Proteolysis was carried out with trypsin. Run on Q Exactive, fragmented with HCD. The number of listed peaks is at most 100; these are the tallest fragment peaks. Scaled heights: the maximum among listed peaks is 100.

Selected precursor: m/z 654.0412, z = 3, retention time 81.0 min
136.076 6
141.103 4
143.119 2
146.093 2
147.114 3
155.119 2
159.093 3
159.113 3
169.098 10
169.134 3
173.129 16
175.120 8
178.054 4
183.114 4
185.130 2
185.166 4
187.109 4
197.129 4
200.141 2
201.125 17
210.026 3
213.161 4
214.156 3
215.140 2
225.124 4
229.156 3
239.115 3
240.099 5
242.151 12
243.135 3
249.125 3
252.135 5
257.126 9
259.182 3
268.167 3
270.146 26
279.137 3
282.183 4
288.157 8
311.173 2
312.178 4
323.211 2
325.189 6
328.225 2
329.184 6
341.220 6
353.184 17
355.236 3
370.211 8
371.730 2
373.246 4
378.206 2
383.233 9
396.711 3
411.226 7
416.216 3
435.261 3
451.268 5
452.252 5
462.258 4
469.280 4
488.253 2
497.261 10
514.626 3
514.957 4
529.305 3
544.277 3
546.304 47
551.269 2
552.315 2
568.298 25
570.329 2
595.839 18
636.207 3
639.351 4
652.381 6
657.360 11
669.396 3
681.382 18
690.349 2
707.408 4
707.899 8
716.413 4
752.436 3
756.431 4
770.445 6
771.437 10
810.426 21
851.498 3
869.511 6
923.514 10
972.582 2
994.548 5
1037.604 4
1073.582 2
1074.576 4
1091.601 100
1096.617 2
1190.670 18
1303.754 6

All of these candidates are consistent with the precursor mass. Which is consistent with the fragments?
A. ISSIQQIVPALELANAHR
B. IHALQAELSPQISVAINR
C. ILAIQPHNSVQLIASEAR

ISSIQQIVPALELANAHR, candidate A. Matches among the b and y ions: 23 for A, 1 for B and 2 for C.

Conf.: confident, 99%
Assigned peaks: 141.103 (int(PA-CO)) | 169.098 (int(PA)) | 169.134 (int(VP-CO)) | 173.129 (a2) | 175.120 (y1) | 183.114 (b2-H2O) | 185.130 (int(AL)) | 185.166 (int(IV-CO)) | 197.129 (int(VP)) | 201.125 (b2) | 213.161 (int(IV)) | 214.156 (int(IQ-CO)) | 215.140 (int(LE-CO)) | 225.124 (int(LE-H2O)) | 242.151 (int(IQ)) | 243.135 (int(LE)) | 257.126 (int(QQ)) | 268.167 (int(VPA)) | 270.146 (b3-H2O) | 282.183 (int(PAL)) | 288.157 (b3) | 311.173 (int(SIQ-H2O)) | 312.178 (y2) | 329.184 (int(SIQ)) | 341.220 (int(QIV)) | 370.211 (int(IQQ)) | 383.233 (b4-H2O) | 396.711 (y7-H2O++) | 411.226 (int(PALE)) | 416.216 (int(SSIQ)) | 462.258 (y8++) | 469.280 (int(QQIV)) | 497.261 (y4) | 529.305 (b5) | 546.304 (y10++) | 551.269 (y5-NH3) | 568.298 (y5) | 595.839 (y11++) | 639.351 (b6-H2O) | 652.381 (y12++) | 657.360 (b6) | 681.382 (y6) | 707.408 (y13-H2O++) | 707.899 (y13-NH3++) | 716.413 (y13++) | 752.436 (b7-H2O) | 770.445 (b7) | 771.437 (y14-H2O++) | 810.426 (y7) | 851.498 (b8-H2O) | 869.511 (b8) | 923.514 (y8) | 994.548 (y9) | 1037.604 (b10) | 1073.582 (y10-H2O) | 1074.576 (y10-NH3) | 1091.601 (y10) | 1190.670 (y11) | 1303.754 (y12)